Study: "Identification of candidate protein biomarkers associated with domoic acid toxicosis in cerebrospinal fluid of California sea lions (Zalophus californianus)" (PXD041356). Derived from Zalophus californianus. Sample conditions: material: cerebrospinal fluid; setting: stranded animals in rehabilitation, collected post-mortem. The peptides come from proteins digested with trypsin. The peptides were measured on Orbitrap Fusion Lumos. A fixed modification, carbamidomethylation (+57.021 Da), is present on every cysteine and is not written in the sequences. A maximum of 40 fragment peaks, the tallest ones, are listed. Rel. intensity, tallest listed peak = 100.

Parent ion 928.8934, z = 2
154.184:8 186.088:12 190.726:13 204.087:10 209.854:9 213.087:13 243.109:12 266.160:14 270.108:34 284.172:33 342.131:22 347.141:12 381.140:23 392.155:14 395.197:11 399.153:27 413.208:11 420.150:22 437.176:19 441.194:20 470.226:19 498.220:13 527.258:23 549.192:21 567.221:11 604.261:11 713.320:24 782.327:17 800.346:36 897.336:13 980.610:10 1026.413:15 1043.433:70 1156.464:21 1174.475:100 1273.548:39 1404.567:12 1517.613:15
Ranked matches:
#1 GQGPDEVMDGASGENEHK	very high
Modified residues: none | Theoretical neutral mass: 1855.7643 Da | Mass error: +4.3 ppm | Intensity explained: 71% | Bond coverage: 11 of 17 | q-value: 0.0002 | Protein: Inositol 1,4,5-trisphosphate receptor (ITPR1, A0A6J2CFP8) | Location: 1136-1153
Assigned peaks: b2 at 186.09, int PD at 213.09, b3 at 243.11, y2-H2O at 266.16, int GPD at 270.11, y2 at 284.17, int PDE at 342.13, y3-H2O at 395.20, int GPDE at 399.15, y3 at 413.21, b5-H2O at 437.18, int PDEV at 441.19, y4 at 527.26, y6 at 713.32, y7 at 800.35, y10-NH3 at 1026.41, y10 at 1043.43, y11-H2O at 1156.46, y11 at 1174.48, y12 at 1273.55, y14 at 1517.61